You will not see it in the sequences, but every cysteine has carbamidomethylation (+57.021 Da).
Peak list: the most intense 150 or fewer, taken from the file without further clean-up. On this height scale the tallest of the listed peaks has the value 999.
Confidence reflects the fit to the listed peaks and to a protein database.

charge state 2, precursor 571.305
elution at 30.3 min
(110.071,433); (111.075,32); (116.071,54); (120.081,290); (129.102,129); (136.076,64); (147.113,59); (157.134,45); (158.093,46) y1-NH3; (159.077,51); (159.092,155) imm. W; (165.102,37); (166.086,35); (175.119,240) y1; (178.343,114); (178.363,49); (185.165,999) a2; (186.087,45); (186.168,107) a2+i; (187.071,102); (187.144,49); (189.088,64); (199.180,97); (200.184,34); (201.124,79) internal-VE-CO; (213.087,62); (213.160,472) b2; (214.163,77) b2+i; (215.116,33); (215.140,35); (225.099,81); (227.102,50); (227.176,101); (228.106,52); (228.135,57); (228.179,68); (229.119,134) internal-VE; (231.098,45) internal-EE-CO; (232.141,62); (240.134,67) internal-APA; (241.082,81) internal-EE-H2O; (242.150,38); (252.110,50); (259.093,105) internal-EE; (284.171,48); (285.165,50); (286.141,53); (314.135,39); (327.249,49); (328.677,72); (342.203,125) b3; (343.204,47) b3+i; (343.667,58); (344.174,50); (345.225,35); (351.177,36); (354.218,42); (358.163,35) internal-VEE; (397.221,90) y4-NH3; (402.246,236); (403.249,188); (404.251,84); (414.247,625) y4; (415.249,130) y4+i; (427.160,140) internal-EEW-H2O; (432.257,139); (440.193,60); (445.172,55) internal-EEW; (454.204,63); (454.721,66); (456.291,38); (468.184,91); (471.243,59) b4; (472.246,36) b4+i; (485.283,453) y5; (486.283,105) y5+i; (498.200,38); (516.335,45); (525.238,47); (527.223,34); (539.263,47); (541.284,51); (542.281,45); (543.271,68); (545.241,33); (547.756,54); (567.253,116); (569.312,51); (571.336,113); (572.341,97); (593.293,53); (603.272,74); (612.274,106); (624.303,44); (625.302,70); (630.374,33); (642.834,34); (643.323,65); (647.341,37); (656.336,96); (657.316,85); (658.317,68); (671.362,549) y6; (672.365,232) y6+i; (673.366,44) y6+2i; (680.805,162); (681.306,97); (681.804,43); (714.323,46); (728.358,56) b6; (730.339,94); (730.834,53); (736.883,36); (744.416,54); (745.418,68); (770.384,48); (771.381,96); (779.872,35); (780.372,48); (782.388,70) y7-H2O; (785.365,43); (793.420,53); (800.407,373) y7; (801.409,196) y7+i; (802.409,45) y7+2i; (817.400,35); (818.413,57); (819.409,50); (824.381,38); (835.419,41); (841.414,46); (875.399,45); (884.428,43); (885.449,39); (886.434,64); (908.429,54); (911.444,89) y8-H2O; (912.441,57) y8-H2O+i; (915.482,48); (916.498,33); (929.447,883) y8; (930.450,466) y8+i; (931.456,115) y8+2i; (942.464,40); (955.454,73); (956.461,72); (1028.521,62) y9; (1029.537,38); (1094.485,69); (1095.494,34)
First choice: LVEEWAPAAR (0.99)
Molecular formula: C52H80N14O15 | Calculated monoisotopic mass: 1140.5928 Da | Share of listed intensity explained: 51%
Probable second peptide in the scan: SENHVFADAIGHHIQNVVVHEGEHDSHGSIR [z=6] - 432.257 y4, 468.184 b4, 567.253 b5, 569.312 y5, 714.323 b6, 908.429 y8

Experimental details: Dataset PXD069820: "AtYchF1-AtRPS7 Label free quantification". Species of origin: Arabidopsis thaliana. Sample details: material: whole seedlings; time: 11 days old. Enzyme: trypsin. Recorded with HCD fragmentation (instrument: Orbitrap Fusion Lumos).